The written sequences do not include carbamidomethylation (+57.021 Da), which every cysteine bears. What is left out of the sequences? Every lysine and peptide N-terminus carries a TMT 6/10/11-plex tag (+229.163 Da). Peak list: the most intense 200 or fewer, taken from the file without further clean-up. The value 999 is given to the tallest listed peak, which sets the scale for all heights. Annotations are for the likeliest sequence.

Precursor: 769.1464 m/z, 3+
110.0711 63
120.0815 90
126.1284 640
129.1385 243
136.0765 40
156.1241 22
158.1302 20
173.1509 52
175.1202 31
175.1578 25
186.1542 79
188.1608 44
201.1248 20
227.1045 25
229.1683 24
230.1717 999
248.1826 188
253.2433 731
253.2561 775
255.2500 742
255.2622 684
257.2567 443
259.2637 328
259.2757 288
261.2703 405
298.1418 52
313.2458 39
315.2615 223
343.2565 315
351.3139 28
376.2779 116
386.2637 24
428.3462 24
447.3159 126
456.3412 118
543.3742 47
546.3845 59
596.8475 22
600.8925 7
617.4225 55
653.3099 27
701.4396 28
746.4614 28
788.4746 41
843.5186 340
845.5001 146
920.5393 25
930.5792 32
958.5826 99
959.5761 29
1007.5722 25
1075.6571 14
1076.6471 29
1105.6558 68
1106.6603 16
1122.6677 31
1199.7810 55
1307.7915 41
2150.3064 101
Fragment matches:
376.2779: y1 +K
447.3159: y2 +A
546.3845: y3 +V
617.4225: y4 +A
746.4614: y5 +E
843.5186: y6 +P
600.8925: y7++ +K
343.2565: b1 +L
456.3412: b2 +I
543.3742: b3 +S
701.4396: b5 +GT
788.4746: b6 +S
845.5001: b7 +G
958.5826: b8 +L
1105.6558: b9 +F
315.2615: a1
428.3462: a2
298.1418: PEA internal
120.0815: imm(F)
230.1717: whole tag
126.1284: tag reporter
129.1385: tag reporter
1106.6603: b9 13C
Candidate: LISGTSGLFKPEAVAK [near certain, 99%]
Mods: only the fixed ones; Formula: C98[13C]12H184N21[15N]3O28; Precursor mass error: +6.4 ppm; Backbone bonds with an ion: 14 of 15; Taxon: Mytilus galloprovincialis; Observed mass: 2304.417 Da; Order taken from the database: G4-T5

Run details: The sample analysed here came from Mytilus galloprovincialis. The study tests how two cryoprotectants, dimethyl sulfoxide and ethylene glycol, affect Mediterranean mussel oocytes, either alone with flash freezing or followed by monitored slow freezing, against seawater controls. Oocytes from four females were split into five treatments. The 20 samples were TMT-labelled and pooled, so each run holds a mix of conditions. Conditions of this sample: material: oocytes; multiplexed conditions: seawater control, DMSO 1.5 M, ethylene glycol 1.5 M, each cryoprotectant with flash freezing or monitored slow freezing; fraction: 8. The enzyme used for digestion was trypsin. Measurements were performed with LTQ Orbitrap Elite as the instrument.